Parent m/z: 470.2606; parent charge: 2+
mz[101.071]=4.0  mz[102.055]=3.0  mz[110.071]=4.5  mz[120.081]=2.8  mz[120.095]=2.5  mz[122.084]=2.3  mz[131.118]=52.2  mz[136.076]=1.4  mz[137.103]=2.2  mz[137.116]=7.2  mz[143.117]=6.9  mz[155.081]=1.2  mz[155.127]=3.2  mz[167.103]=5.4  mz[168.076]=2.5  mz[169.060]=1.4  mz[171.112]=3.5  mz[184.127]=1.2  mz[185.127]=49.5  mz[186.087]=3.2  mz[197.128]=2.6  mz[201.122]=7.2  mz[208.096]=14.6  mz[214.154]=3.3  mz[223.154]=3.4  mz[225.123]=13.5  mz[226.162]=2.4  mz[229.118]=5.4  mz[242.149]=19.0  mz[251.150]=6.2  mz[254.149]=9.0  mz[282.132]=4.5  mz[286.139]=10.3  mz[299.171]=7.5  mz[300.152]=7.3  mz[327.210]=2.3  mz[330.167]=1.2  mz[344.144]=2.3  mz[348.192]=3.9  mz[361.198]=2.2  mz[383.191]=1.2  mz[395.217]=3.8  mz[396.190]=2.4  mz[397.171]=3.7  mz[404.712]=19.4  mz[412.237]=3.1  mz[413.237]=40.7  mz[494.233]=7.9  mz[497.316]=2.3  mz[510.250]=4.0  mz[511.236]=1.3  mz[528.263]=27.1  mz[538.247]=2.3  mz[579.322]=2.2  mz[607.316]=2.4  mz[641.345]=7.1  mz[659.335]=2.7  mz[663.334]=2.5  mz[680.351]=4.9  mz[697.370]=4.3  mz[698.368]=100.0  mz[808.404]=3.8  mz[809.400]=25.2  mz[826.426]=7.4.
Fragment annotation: [(101.071, "imm. Q"), (143.117, "internal GI-CO"), (171.112, "internal GI"), (185.127, "y1"), (186.087, "internal QG"), (201.122, "internal ID-CO"), (214.154, "a2"), (225.123, "b2-NH3"), (229.118, "internal ID"), (242.149, "b2"), (286.139, "internal GID"), (299.171, "b3"), (300.152, "y2"), (344.144, "internal DLD"), (404.712, "y7-H2O++"), (413.237, "y3"), (510.250, "b5-NH3"), (511.236, "y4-NH3"), (528.263, "y4"), (641.345, "y5"), (680.351, "y6-H2O"), (698.368, "y6"), (809.400, "y7-NH3"), (826.426, "y7")]
Possible peptides: {"LQGIDLDR[Label:13C(6)15N(4)]": "almost certain, 99%"}
Modified residues: a heavy SILAC label on R8; Chemical formula: C33[13C]6H68N8[15N]4O14; Calculated monoisotopic mass: 938.5061 Da; Share of listed intensity explained: 67%; Backbone bonds with an ion: 7 of 7; Source protein: DNA repair protein RAD50 (RAD50, Q92878); Protein's organism: Homo sapiens; Observed mass: 938.507 Da; Order not fixed by the main ion series: none

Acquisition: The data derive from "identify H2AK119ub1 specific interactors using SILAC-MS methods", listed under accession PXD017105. Origin (species): Homo sapiens. Sample conditions: strain: HEK293T; material: nuclear extract pull-down; extract: mononucleosome pull-down, in-gel digest; bait: H2AK119ub1 mononucleosome and unmodified H2A mononucleosome mixed. For digestion, trypsin was used. The fragmentation method was HCD, and the measurements were made on Q Exactive.